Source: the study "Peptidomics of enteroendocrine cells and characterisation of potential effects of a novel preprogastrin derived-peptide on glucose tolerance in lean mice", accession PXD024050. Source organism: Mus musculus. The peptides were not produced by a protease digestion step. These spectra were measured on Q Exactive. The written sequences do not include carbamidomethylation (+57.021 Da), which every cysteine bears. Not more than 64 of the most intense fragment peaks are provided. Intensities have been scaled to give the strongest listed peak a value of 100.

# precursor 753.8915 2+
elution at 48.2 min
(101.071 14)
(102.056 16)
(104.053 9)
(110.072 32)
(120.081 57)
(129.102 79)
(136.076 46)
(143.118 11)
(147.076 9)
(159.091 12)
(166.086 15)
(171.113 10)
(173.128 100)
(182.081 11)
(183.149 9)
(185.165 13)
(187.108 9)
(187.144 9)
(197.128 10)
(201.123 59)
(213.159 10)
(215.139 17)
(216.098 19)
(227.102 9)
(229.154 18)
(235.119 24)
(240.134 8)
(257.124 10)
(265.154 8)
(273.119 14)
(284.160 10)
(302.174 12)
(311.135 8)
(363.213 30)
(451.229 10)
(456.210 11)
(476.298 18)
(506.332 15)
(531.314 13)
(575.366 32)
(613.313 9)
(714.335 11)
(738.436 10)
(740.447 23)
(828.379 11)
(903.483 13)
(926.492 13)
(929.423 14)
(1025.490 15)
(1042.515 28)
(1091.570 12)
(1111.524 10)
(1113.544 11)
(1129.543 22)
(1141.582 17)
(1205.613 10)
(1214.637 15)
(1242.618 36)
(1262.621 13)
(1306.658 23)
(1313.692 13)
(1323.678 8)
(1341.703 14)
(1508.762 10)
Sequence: SLTNGMYPHKLVF
P(correct): 99%
Mods: none
Formula: C70H107N17O18S
Error: -1.1 ppm
Intensity explained: 63%
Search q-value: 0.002
Source protein: Large ribosomal subunit protein eL6 (Rpl6, P47911)
Position in protein: 284-296
Residues the ladder does not order: S1-L2, G5-Y7, P8-H9
Fragment matches: 104.053 is M immonium; 110.072 is H immonium; 120.081 is F immonium; 136.076 is Y immonium; 166.086 is y1; 173.128 is a2; 185.165 is internal LV-CO; 187.144 is internal LT-CO; 197.128 is internal LT-H2O; 201.123 is b2; 213.159 is internal LV; 215.139 is internal LT; 216.098 is internal TN; 235.119 is internal PH; 265.154 is y2; 273.119 is internal TNG; 284.160 is b3-H2O; 302.174 is b3; 363.213 is internal PHK; 456.210 is b5-NH3; 476.298 is internal PHKL; 506.332 is y4; 575.366 is internal PHKLV; 613.313 is b11-NH3(2+); 740.447 is y6; 1091.570 is y9; 1111.524 is b10-H2O; 1129.543 is b10; 1205.613 is y10; 1214.637 is a11; 1242.618 is b11; 1306.658 is y11; 1323.678 is b12-H2O; 1341.703 is b12